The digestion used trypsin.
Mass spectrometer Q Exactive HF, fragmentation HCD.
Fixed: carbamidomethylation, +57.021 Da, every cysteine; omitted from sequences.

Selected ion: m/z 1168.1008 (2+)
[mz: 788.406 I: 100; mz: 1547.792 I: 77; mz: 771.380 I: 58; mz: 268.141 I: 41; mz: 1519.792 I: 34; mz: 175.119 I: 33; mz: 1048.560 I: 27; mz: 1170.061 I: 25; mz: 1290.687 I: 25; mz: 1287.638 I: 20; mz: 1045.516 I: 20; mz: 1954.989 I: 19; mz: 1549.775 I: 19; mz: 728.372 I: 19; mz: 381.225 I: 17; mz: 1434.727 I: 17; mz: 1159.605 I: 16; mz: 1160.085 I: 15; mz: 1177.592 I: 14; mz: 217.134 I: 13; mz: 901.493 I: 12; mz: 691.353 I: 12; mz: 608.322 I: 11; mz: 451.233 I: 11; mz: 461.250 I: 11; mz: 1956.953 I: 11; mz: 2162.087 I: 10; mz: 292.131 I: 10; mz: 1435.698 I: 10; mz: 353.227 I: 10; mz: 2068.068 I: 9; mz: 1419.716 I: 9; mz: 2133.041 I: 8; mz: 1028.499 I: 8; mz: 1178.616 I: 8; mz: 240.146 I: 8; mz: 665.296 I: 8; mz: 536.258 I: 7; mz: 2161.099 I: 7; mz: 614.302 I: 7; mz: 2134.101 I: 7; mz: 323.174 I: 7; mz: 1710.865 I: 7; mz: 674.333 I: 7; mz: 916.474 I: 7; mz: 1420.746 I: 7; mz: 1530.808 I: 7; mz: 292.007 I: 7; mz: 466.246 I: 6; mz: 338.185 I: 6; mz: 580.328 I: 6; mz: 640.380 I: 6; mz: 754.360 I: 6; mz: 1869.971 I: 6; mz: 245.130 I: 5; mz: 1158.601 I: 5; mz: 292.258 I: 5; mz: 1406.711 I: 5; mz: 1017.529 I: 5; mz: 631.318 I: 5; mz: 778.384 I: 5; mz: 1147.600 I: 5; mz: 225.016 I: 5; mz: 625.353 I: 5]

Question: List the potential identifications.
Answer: [Gln->pyro-Glu]-QRLPFYQEIEFLPPQQYR (prob. 99%)

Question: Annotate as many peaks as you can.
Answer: [(175.12, "y1"), (217.13, "internal PF-CO"), (240.15, "a2"), (245.13, "internal PF"), (268.14, "b2"), (292.13, "internal YQ"), (323.17, "internal PPQ"), (338.19, "y2"), (353.23, "a3"), (381.23, "b3"), (451.23, "internal PPQQ"), (461.25, "b4-NH3"), (466.25, "y3"), (608.32, "b5-NH3"), (625.35, "b5"), (665.30, "internal PFYQE"), (674.33, "y5-NH3"), (691.35, "y5"), (771.38, "b6-NH3"), (778.38, "internal PFYQEI"), (788.41, "b6"), (901.49, "y7"), (916.47, "b7"), (1028.50, "b8-NH3"), (1045.52, "b8"), (1048.56, "y8"), (1158.60, "b9"), (1159.61, "precursor-NH3^2+"), (1177.59, "y9"), (1287.64, "b10"), (1290.69, "y10"), (1406.71, "a11"), (1419.72, "y11"), (1434.73, "b11"), (1519.79, "a12"), (1547.79, "b12"), (1710.87, "y13"), (1869.97, "b15"), (1954.99, "y15"), (2068.07, "y16"), (2161.10, "b17"), (2162.09, "b17 isotope")]

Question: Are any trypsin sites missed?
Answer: Missed sites: 1, after R2.